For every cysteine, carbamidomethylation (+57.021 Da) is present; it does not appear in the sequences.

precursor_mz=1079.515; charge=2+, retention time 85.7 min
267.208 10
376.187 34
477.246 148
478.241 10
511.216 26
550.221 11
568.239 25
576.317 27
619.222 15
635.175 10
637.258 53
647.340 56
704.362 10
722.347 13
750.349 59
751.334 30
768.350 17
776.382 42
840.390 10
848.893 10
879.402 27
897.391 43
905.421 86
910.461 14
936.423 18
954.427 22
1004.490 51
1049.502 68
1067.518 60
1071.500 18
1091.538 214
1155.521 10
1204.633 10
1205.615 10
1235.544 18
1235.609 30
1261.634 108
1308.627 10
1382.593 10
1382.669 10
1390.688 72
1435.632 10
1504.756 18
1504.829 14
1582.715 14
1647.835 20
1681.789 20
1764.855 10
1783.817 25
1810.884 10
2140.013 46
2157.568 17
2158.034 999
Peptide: DH[Oxidation]IEGSLEGLSVEEAVTSNR (likely)
Neutral mass: 2157.015 Da
What each peak is: 376.187 y_3, 477.246 y_4, 511.216 b_4, 550.221 b_5-18, 568.239 b_5, 576.317 y_5, 637.258 b_6-18, 647.340 y_6, 750.349 b_7-18, 768.350 b_7, 776.382 y_7, 897.391 b_8, 905.421 y_8, 936.423 b_9-18, 954.427 b_9, 1004.490 y_9, 1049.502 b_10-18, 1067.518 b_10, 1091.538 y_10, 1204.633 y_11, 1235.609 b_12-18, 1261.634 y_12, 1382.669 b_13, 1390.688 y_13, 1582.715 b_15, 1647.835 y_16, 1681.789 b_16, 1764.855 b_17-18, 2158.034 parent

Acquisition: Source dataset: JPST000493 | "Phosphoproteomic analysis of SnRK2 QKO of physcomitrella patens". Experimental condition: organism: Physcomitrella patens. Digestion: trypsin. The measurements were made on TripleTOF 5600.